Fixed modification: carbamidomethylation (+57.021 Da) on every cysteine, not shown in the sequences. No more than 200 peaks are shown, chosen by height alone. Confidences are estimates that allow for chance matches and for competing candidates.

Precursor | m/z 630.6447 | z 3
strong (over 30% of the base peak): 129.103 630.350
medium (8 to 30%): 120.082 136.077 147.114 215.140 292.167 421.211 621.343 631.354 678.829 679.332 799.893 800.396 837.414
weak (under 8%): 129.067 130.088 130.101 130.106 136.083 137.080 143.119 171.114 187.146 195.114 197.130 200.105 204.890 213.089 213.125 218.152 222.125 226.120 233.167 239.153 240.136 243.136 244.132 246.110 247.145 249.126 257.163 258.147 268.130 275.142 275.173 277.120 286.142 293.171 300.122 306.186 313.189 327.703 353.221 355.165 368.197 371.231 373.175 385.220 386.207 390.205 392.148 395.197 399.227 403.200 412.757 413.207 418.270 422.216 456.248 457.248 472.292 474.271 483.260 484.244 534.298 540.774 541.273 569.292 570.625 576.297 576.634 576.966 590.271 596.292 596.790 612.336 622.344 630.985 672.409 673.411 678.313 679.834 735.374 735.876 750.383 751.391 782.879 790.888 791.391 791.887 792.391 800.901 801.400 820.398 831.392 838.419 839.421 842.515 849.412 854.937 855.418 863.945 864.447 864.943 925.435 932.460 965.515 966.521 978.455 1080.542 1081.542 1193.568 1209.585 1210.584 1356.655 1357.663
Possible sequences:
#1 YKEIFEDKSEFAQQK, 99%
Mods: none
Calculated monoisotopic mass: 1888.9207 Da
Precursor error: -4.5 ppm
Matched intensity: 74%
Observed mass: 1888.912 Da
Stretches of unproven order: A12-Q13
Peak labels: y1-H2O 129.103; Imm-Y 136.077; y7 837.414; internal EI-CO 215.140; Imm-F 120.082; y13++ 799.893; b2 292.167; y5 621.343; y13++ isotope 800.396; b3 421.211; y11++ isotope 679.332; y11++ 678.829; y1 147.114; y6 750.383; y2-NH3 258.147; y2 275.173; y7 isotope 838.419; y4 474.271; y12++ 735.374; y1-H2O isotope 130.106; internal EI 243.136; y2-H2O 257.163; y14++ isotope 864.447; y3-NH3 386.207; internal FE 277.120; y13-H2O++ 790.888; internal DK 244.132; y14++ 863.945; y9 1080.542; y8 965.515; b2-NH3 275.142; y10 1209.585; y9 isotope 1081.542; y12++ isotope 735.876; y11 1356.655; y13-H2O++ isotope 791.391; y14+++ isotope 576.634; y9++ 540.774; y3-H2O 385.220; internal FED 392.148; y13++ 2nd isotope 800.901; y8++ 483.260; y14+++ 576.297; y11++ 2nd isotope 679.834; y11 isotope 1357.663; y1-NH3 130.088; y13-H2O++ 2nd isotope 791.887; b4 534.298; y5 isotope 622.344; y14-H2O++ 854.937; internal KEI-H2O 353.221; Imm-Y isotope 137.080; y10 isotope 1210.584; b3 isotope 422.216; y6 isotope 751.391; y14++ 2nd isotope 864.943; y14+++ 2nd isotope 576.966; internal AQ 200.105; internal FE-CO 249.126; y8 isotope 966.521; internal EIF 390.205; b3-H2O 403.200; y13-H2O++ 3rd isotope 792.391; b2 isotope 293.171; internal KEI 371.231; y7 2nd isotope 839.421; y7-NH3 820.398; internal EDK-H2O 355.165; b7 925.435; y9++ isotope 541.273; internal EDK 373.175; y13++ 3rd isotope 801.400; y10-H2O++ 596.292

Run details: Protease: trypsin. Peptides were fragmented with HCD and the spectra were recorded on Orbitrap Exploris 480.